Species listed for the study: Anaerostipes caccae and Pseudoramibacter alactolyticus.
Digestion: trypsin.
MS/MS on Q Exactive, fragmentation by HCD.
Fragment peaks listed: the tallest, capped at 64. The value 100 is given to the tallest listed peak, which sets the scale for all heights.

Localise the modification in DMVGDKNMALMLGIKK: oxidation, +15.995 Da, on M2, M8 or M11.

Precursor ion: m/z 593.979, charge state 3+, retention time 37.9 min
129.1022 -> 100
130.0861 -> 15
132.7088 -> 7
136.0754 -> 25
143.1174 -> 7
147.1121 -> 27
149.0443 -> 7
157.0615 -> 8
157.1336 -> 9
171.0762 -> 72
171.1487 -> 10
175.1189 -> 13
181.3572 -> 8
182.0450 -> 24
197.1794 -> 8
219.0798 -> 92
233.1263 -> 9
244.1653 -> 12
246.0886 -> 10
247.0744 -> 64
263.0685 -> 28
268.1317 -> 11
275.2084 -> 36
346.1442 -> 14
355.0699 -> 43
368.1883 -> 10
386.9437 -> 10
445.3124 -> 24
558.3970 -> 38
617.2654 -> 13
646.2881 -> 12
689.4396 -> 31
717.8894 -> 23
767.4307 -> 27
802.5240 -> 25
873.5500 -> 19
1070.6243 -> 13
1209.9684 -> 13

Localized to M8: DMVGDKNM[Oxidation]ALMLGIKK. Checked against y6 at 689.4396, y7 at 802.5240 and y8 at 873.5500: M8 fits, no fit for M11. The modification must be on M8, not on M2, to fit b2 at 247.0744, y13(2+) at 717.8894 and y14(2+) at 767.4307.

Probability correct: 0.99
What each peak is: 129.1022 -> y1-H2O, 130.0861 -> y1-NH3, 147.1121 -> y1, 219.0798 -> a2, 247.0744 -> b2, 275.2084 -> y2, 346.1442 -> b3, 445.3124 -> y4, 558.3970 -> y5, 646.2881 -> b6, 689.4396 -> y6, 717.8894 -> y13(2+), 767.4307 -> y14(2+), 802.5240 -> y7, 873.5500 -> y8